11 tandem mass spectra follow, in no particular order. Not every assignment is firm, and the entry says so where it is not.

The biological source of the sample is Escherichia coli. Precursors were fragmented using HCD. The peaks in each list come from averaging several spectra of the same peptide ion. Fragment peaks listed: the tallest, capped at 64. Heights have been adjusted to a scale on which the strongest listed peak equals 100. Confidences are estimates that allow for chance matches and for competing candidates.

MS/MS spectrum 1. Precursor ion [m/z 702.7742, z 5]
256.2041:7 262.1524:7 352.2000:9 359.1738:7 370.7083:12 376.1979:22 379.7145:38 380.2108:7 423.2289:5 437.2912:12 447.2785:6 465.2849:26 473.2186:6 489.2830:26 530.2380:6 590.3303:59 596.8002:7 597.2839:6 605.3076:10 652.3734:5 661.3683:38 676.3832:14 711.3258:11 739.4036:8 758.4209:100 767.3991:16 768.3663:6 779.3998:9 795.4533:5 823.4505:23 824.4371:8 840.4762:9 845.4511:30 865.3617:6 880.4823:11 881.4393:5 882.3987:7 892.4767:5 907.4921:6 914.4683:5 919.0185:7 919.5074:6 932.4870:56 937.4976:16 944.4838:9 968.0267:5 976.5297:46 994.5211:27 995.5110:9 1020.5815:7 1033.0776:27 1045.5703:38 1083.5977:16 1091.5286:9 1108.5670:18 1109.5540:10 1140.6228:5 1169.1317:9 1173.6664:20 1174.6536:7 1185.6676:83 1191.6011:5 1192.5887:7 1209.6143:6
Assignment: AKIITHPNFN[Deamidated]GNTLDNDIMLIKLSSPATLNSR
Conf.: low, 60%
Close rivals: AKIITHPNFNGN[Deamidated]TLDNDIMLIKLSSPATLNSR [very low, 10%]; AKIITHPNFNGNTLDN[Deamidated]DIMLIKLSSPATLNSR [very low, 10%]; AKIITHPN[Deamidated]FNGNTLDNDIMLIKLSSPATLNSR [very low, 10%]
Assigned peaks, assuming the first: 262.1524: y2 | 376.1979: y3 | 489.2830: y4 | 590.3303: y5 | 661.3683: y6 | 758.4209: y7 | 379.7145: y7++ | 845.4511: y8 | 423.2289: y8++ | 932.4870: y9 | 1045.5703: y10 | 1173.6664: y11 | 994.5211: y18++ | 359.1738: y3-NH3 | 370.7083: y7-H2O++ | 914.4683: y9-H2O | 352.2000: internal ITH | 465.2849: internal IITH | 380.2108: y7++ isotope | 1174.6536: y11 isotope

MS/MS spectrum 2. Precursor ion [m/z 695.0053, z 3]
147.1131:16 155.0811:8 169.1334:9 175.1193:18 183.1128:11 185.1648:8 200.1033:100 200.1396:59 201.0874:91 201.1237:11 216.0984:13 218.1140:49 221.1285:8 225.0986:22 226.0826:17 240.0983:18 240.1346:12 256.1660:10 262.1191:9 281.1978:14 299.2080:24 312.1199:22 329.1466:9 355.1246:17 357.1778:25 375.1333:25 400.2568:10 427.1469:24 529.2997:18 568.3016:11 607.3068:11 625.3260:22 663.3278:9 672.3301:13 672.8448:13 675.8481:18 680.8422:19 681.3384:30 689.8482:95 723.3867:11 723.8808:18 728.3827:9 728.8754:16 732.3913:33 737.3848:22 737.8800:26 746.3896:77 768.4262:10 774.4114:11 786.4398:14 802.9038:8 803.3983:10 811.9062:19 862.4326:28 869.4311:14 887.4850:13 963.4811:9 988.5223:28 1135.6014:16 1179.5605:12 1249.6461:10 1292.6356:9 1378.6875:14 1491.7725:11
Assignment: AKVTEKETTFNELMN[Deamidated]QQA
Conf.: very high, 99%
Close rivals: nothing close
Modified residues: deamidation on N15 | Cleavages seen: 13 of 17 | Order taken from the database: A1-K2, K6-E7, T9-F10, Q17-A18
Assigned peaks: 218.1140: y2 | 200.1396: b2 | 299.2080: b3 | 400.2568: b4 | 529.2997: b5 | 786.4398: b7 | 887.4850: b8 | 1135.6014: b10 | 568.3016: b10++ | 1249.6461: b11 | 625.3260: b11++ | 1378.6875: b12 | 689.8482: b12++ | 1491.7725: b13 | 746.3896: b13++ | 811.9062: b14++ | 869.4311: b15++ | 200.1033: y2-H2O | 201.0874: y2-NH3 | 329.1466: y3-NH3 | 183.1128: b2-NH3 | 281.1978: b3-H2O | 768.4262: b7-H2O | 680.8422: b12-H2O++ | 681.3384: b12-NH3++ | 737.3848: b13-H2O++ | 737.8800: b13-NH3++ | 802.9038: b14-H2O++ | 803.3983: b14-NH3++ | 201.1237: internal VT | 262.1191: internal FN | 357.1778: internal NEL | 375.1333: internal MN[Deamidated]Q

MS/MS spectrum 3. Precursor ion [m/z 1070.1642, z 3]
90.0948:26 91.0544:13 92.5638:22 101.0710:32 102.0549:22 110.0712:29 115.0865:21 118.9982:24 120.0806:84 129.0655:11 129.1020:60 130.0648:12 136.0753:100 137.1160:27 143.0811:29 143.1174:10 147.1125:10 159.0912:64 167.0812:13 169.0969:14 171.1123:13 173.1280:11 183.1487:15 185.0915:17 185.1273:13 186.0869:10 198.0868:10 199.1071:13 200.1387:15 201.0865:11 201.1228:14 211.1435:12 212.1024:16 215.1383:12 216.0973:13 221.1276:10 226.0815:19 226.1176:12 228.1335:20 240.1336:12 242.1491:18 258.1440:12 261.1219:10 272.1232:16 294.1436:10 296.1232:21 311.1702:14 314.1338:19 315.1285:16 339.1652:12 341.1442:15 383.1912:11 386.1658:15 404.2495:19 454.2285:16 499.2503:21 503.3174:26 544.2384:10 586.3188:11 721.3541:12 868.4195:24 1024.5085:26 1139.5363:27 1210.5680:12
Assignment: AAENLQSLQGYDPSEFTFAN[Deamidated]GVFCDVKEK
Conf.: high, 90%
Close rivals: nothing close
Modified residues: deamidation on N20 | Cleavages seen: 12 of 28 | Order taken from the database: Q6-F18, G21-V22, C24-D25, K27-E28
Assigned peaks: 147.1125: y1 | 404.2495: y3 | 503.3174: y4 | 721.3541: y6 | 868.4195: y7 | 1024.5085: y9 | 1139.5363: y10 | 1210.5680: y11 | 143.0811: b2 | 272.1232: b3 | 386.1658: b4 | 499.2503: b5 | 129.1020: y1-H2O | 258.1440: y2-H2O | 115.0865: a2 | 296.1232: internal PSE-H2O | 314.1338: internal PSE | 315.1285: internal AEN | 101.0710: imm Q | 102.0549: imm E | 120.0806: imm F | 136.0753: imm Y

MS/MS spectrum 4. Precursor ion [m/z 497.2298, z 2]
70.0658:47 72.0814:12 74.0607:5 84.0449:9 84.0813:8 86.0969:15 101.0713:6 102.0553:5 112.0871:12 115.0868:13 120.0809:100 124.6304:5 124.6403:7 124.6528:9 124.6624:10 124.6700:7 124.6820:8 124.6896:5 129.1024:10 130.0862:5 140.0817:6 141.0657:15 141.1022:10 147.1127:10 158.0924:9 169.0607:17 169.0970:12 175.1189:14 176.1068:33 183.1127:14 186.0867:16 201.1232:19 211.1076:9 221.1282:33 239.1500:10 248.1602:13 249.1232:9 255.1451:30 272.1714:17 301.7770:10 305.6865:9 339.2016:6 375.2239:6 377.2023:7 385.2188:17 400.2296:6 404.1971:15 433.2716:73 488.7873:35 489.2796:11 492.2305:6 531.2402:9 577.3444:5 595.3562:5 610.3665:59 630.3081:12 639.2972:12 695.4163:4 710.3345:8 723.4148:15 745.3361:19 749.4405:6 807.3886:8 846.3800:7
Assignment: AN[Deamidated]PAFDTEK
Conf.: very high, 99%
Close rivals: nothing close
Modified residues: deamidation on N2 | Cleavages seen: 6 of 8 | Order taken from the database: A1-N2, T7-E8
Assigned peaks: 147.1127: y1 | 377.2023: y3 | 492.2305: y4 | 639.2972: y5 | 710.3345: y6 | 807.3886: y7 | 404.1971: y7++ | 129.1024: y1-H2O | 130.0862: y1-NH3 | 169.0607: b2-H2O | 70.0658: imm P | 74.0607: imm T | 84.0449: imm E-H2O | 84.0813: imm K-NH3 | 102.0553: imm E | 120.0809: imm F

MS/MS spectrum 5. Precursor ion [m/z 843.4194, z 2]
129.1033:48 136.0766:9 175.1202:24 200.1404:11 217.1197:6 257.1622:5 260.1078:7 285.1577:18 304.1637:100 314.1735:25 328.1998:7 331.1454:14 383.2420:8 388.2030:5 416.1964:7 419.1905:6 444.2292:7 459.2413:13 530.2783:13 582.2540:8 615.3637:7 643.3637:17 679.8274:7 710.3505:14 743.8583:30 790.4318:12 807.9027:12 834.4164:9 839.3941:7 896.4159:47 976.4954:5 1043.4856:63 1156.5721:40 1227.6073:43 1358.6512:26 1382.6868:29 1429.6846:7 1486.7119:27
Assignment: AKGAMALFGEKYDER
Conf.: very high, 99%
Close rivals: nothing close
Modified residues: none | Cleavages seen: 14 of 14 | Order taken from the database: none
Assigned peaks: 175.1202: y1 | 304.1637: y2 | 419.1905: y3 | 582.2540: y4 | 710.3505: y5 | 839.3941: y6 | 896.4159: y7 | 1043.4856: y8 | 1156.5721: y9 | 1227.6073: y10 | 1358.6512: y11 | 679.8274: y11++ | 1429.6846: y12 | 1486.7119: y13 | 743.8583: y13++ | 807.9027: y14++ | 200.1404: b2 | 257.1622: b3 | 328.1998: b4 | 459.2413: b5 | 530.2783: b6 | 643.3637: b7 | 790.4318: b8 | 976.4954: b10 | 1382.6868: b13 | 615.3637: a7 | 834.4164: p-H2O++ | 260.1078: internal GAM | 331.1454: internal GAMA | 388.2030: internal KGAM | 136.0766: imm Y

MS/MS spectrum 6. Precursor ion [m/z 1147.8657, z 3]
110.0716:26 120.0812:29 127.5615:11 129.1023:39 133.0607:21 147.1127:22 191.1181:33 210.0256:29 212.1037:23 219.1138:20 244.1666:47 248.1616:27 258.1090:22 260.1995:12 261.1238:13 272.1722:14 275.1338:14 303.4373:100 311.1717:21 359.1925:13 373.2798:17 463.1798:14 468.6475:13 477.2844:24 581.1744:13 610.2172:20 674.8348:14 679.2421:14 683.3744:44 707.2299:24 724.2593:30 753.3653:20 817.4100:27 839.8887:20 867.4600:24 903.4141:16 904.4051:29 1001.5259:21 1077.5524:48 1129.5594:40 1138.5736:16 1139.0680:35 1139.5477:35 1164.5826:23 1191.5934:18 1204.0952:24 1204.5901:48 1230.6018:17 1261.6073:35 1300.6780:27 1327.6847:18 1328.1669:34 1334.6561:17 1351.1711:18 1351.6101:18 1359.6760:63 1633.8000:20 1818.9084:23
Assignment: AFEDM[Oxidation]NPVDGLDEM[Oxidation]LVSVNAANPLNN[Deamidated]FKDTK
Conf.: moderate, 75%
Close rivals: AFEDM[Oxidation]NPVDGLDEM[Oxidation]LVSVNAANPLN[Deamidated]NFKDTK [very low, 10%]
Assigned peaks, assuming the first: 147.1127: y1 | 248.1616: y2 | 753.3653: y6 | 1077.5524: y9 | 1191.5934: y10 | 1633.8000: y15 | 817.4100: y15++ | 1204.0952: y22++ | 1261.6073: y23++ | 1359.6760: y25++ | 219.1138: b2 | 463.1798: b4 | 610.2172: b5 | 724.2593: b6 | 129.1023: y1-H2O | 311.1717: y5-NH3++ | 1327.6847: y25-CH4SO++ | 1351.1711: y25-NH3++ | 707.2299: b6-NH3 | 191.1181: a2 | 120.0812: imm F | 1204.5901: y22++ isotope | 1328.1669: y25-CH4SO++ isotope

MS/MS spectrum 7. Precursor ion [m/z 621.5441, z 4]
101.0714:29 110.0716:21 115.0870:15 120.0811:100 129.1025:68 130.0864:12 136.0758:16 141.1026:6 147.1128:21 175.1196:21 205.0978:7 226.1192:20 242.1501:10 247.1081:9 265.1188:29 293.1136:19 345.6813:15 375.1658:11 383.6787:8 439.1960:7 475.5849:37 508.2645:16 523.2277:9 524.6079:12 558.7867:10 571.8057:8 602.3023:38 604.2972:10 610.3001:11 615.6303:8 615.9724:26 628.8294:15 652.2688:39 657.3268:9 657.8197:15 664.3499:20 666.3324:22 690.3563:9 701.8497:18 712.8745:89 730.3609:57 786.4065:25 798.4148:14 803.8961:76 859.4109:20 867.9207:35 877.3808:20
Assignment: AAHQDEPQFGAQSTPLDERTER
Conf.: very high, 99%
Close rivals: nothing close
Modified residues: none | Cleavages seen: 12 of 21 | Order taken from the database: A1-D5, P15-D17, E18-E21
Assigned peaks: 175.1196: y1 | 690.3563: y5 | 345.6813: y5++ | 508.2645: y8++ | 558.7867: y9++ | 602.3023: y10++ | 666.3324: y11++ | 701.8497: y12++ | 730.3609: y13++ | 803.8961: y14++ | 867.9207: y15++ | 523.2277: b5 | 652.2688: b6 | 375.1658: b7++ | 877.3808: b8 | 439.1960: b8++ | 657.3268: y11-H2O++ | 657.8197: y11-NH3++ | 859.4109: y15-NH3++ | 115.0870: a2 | 205.0978: internal FG | 226.1192: internal PQ | 101.0714: imm Q | 110.0716: imm H | 120.0811: imm F

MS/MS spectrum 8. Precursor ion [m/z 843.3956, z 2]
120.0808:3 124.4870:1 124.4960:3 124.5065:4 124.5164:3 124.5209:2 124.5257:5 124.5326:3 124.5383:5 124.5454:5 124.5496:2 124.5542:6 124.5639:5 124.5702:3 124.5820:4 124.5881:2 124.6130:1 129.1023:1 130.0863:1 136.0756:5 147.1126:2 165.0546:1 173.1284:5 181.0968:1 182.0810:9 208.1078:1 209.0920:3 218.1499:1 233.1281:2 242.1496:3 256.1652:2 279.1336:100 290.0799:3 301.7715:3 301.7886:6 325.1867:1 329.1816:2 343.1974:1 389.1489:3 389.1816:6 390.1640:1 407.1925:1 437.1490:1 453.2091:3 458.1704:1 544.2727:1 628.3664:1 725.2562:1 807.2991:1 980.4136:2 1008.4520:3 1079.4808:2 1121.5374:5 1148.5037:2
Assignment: AAISNSFC[Carbamidomethyl]EVSLQPY
Conf.: very high, 99%
Close rivals: nothing close
Modified residues: carbamidomethylation on C8 | Cleavages seen: 8 of 14 | Order taken from the database: A1-I3, N5-S6, F7-E9, S11-L12
Assigned peaks: 182.0810: y1 | 279.1336: y2 | 407.1925: y3 | 256.1652: b3 | 343.1974: b4 | 544.2727: b6 | 980.4136: b9 | 1079.4808: b10 | 389.1816: y3-H2O | 390.1640: y3-NH3 | 325.1867: b4-H2O | 1148.5037: b11-H2O | 242.1496: internal LQ | 290.0799: internal C[Carbamidomethyl]E | 329.1816: internal SLQ | 389.1489: internal C[Carbamidomethyl]EV | 437.1490: internal FC[Carbamidomethyl]E | 120.0808: imm F | 136.0756: imm Y

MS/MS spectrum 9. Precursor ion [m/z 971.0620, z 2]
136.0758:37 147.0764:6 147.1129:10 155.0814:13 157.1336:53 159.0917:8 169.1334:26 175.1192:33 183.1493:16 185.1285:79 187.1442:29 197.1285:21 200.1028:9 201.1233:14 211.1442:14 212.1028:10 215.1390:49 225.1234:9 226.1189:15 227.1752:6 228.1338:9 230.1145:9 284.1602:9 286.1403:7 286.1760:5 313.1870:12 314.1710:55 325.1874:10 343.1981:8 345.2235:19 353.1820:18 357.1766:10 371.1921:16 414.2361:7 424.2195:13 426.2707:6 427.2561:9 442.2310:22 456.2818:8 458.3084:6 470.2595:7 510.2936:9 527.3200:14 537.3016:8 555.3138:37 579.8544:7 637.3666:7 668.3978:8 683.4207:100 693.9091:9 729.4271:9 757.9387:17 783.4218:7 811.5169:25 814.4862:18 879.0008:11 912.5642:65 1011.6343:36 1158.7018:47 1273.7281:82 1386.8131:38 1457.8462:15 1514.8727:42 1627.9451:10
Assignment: ALELGAIDFVTKPQLGIR
Conf.: very high, 99%
Close rivals: nothing close
Modified residues: none | Cleavages seen: 14 of 17 | Order taken from the database: A1-L2, P13-Q14, G16-I17
Assigned peaks: 175.1192: y1 | 345.2235: y3 | 458.3084: y4 | 683.4207: y6 | 811.5169: y7 | 912.5642: y8 | 1011.6343: y9 | 1158.7018: y10 | 579.8544: y10++ | 1273.7281: y11 | 637.3666: y11++ | 1386.8131: y12 | 693.9091: y12++ | 1457.8462: y13 | 729.4271: y13++ | 1514.8727: y14 | 757.9387: y14++ | 1627.9451: y15 | 814.4862: y15++ | 879.0008: y16++ | 185.1285: b2 | 314.1710: b3 | 427.2561: b4 | 555.3138: b6 | 668.3978: b7 | 783.4218: b8 | 537.3016: b6-H2O | 157.1336: a2 | 286.1760: a3 | 527.3200: a6 | 201.1233: internal VT | 226.1189: internal PQ | 357.1766: internal GAID | 371.1921: internal ELGA | 426.2707: internal VTKP

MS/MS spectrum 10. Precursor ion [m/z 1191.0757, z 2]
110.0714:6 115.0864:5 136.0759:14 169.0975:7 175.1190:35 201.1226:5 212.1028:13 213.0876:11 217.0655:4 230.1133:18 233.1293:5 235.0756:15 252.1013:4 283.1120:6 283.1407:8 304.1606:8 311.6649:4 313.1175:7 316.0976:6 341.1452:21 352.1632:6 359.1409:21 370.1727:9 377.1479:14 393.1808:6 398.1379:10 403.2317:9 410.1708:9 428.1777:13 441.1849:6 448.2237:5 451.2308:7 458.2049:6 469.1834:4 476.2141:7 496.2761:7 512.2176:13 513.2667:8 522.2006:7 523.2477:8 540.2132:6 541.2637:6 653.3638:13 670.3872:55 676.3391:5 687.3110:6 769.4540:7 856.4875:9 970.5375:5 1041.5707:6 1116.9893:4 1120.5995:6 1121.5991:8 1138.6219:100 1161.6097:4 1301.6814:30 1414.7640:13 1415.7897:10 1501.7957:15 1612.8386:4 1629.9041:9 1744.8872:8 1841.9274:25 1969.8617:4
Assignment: AASM[Oxidation]YPDQSLYPANSVPAVVER
Conf.: very high, 99%
Close rivals: nothing close
Modified residues: oxidation on M4 | Cleavages seen: 16 of 21 | Order taken from the database: A1-S3, D7-Q8, P17-V19
Assigned peaks: 175.1190: y1 | 304.1606: y2 | 403.2317: y3 | 670.3872: y6 | 769.4540: y7 | 856.4875: y8 | 970.5375: y9 | 1041.5707: y10 | 1138.6219: y11 | 1301.6814: y12 | 1414.7640: y13 | 1501.7957: y14 | 1744.8872: y16 | 1841.9274: y17 | 230.1133: b3 | 377.1479: b4 | 540.2132: b5 | 653.3638: y6-NH3 | 1120.5995: y11-H2O | 1121.5991: y11-NH3 | 1612.8386: y15-NH3 | 212.1028: b3-H2O | 359.1409: b4-H2O | 476.2141: b5-CH4SO | 522.2006: b5-H2O | 115.0864: a2 | 512.2176: a5 | 169.0975: internal PA | 201.1226: internal SL | 213.0876: internal PD | 217.0655: internal SM[Oxidation]-H2O | 235.0756: internal SM[Oxidation] | 283.1407: internal PAN | 341.1452: internal PDQ | 370.1727: internal PANS | 398.1379: internal SM[Oxidation]Y | 428.1777: internal PDQS | 496.2761: internal PAVVE | 541.2637: internal PDQSL | 136.0759: imm Y | 1415.7897: y13 isotope

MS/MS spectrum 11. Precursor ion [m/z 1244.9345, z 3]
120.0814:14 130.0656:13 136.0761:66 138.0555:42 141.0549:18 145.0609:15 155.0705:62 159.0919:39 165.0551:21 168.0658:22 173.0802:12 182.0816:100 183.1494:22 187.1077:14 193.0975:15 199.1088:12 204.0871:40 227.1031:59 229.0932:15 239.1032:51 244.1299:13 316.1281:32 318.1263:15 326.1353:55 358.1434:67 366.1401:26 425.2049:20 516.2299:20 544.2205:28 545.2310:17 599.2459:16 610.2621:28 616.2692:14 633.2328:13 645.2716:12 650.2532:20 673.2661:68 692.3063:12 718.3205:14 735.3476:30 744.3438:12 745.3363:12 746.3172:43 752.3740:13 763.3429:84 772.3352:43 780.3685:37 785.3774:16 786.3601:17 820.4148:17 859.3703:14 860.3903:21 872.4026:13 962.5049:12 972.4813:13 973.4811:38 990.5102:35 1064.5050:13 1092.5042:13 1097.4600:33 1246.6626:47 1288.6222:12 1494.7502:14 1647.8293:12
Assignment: AFNNYGLPIPTATGGATQSGYLTLNLPEMWEVSGY
Conf.: low, 60%
Close rivals: anything else [low, 40%]
Assigned peaks: 182.0816: y1 | 239.1032: y2 | 326.1353: y3 | 425.2049: y4 | 1097.4600: y9 | 610.2621: b5 | 780.3685: b7 | 990.5102: b9 | 316.1281: b3-NH3 | 650.2532: b6-NH3 | 763.3429: b7-NH3 | 860.3903: b8-NH3 | 973.4811: b9-NH3 | 752.3740: a7 | 962.5049: a9 | 244.1299: internal VSG | 358.1434: internal PEM | 544.2205: internal PEMW | 673.2661: internal PEMWE | 772.3352: internal PEMWEV | 120.0814: imm F | 136.0761: imm Y | 159.0919: imm W | 545.2310: internal PEMW isotope